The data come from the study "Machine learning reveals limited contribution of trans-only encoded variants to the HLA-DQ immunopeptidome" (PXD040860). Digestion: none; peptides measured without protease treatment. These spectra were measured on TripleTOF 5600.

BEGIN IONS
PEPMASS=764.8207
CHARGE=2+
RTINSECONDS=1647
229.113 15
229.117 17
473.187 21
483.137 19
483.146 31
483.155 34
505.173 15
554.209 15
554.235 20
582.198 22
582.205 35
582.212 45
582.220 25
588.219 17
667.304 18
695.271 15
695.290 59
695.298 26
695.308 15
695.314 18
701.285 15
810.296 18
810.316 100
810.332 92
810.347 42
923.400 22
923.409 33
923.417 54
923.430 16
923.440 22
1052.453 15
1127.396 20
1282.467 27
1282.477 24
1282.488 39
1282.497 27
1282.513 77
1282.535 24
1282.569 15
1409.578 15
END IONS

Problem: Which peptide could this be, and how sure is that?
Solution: HDDDVIDIEDDLD (99%)

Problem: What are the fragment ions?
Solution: 810.33 is b7, 1282.51 is b11, 582.21 is b5, 923.41 is b8, 483.15 is b4, 695.30 is b6, 473.19 is internal DIED, 667.30 is a6, 229.12 is y2-H2O, 588.22 is y5-H2O, 1052.45 is b9